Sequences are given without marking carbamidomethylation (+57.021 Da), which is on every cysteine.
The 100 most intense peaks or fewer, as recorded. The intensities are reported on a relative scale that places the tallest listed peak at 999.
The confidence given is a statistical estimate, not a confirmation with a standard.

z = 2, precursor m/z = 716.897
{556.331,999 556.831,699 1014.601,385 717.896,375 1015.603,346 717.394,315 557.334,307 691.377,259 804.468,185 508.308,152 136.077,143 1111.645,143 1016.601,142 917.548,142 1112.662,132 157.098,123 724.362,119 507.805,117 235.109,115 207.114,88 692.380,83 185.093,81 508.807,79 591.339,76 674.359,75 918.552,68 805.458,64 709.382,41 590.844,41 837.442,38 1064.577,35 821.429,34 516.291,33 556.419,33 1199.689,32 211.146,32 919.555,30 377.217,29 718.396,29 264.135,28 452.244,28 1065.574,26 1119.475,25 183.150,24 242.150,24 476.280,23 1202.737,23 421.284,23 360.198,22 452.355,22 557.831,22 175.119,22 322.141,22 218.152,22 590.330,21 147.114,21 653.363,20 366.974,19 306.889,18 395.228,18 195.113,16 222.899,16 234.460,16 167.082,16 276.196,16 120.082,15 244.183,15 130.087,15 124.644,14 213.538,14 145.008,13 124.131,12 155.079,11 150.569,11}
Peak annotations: immonium Y at 136.077, internal-SP-28 at 157.098, internal-SP-18 at 167.082, y1 at 175.119, internal-PL-28 at 183.150, internal-SP at 185.093, internal-PP at 195.113, a2 at 207.114, internal-PL at 211.146, b2 at 235.109, b3 at 322.141, y3 at 377.217, internal-SPPL at 395.228, internal-PPLI at 421.284, y4 at 476.280, y9^2+ at 507.805, y10^2+ at 556.331, y10^2+ 13C at 556.831, y10^2+ 13C2 at 557.334, y10^2+ 13C3 at 557.831, y5 at 590.330, y11-18^2+ at 590.844, y11-17^2+ at 591.339, y6-17 at 674.359, y6 at 691.377, y6 13C at 692.380, y7 at 804.468, y8 at 917.548, y8 13C at 918.552, y8 13C2 at 919.555, y9 at 1014.601, y9 13C at 1015.603, y9 13C2 at 1016.601, y10 at 1111.645
Assignment: YASPPLITNVTTR
Estimated confidence: very strong, 99%
Modified residues: none | Formula: C64H105N17O20 | Monoisotopic mass: 1431.7722 Da | Bond coverage: 10 of 12 | Species: Homo sapiens | Measured neutral mass: 1431.779 Da | Order not shown by the fragments: Y1-A2

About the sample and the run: Species of origin: Homo sapiens. How were the ions fragmented? By HCD.